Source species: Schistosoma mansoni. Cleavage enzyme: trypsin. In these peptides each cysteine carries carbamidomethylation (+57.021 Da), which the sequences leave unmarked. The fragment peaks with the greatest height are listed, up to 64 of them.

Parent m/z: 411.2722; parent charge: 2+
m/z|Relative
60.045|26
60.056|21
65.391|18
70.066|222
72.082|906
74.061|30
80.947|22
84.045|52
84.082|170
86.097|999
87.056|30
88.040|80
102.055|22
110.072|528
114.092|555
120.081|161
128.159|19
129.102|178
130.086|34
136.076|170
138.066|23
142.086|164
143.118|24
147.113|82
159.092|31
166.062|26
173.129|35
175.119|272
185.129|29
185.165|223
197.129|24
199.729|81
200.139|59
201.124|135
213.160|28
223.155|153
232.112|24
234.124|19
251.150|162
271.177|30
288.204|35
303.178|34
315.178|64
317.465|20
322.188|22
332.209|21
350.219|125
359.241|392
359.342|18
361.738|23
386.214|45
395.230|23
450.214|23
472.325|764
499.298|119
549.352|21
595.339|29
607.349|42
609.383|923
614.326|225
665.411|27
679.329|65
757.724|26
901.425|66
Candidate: IVHALIR
Probability correct: 0.80
Other candidates: something else (confidence 0.20)
Peak annotations: 86.097 is imm L/I, 609.383 is y5, 72.082 is imm V, 472.325 is y4, 110.072 is imm H, 175.119 is y1, 185.165 is a2, 350.219 is b3, 288.204 is y2, 271.177 is y2-17, 185.129 is internal AL, 213.160 is b2, 322.188 is internal HAL, 332.209 is b3-18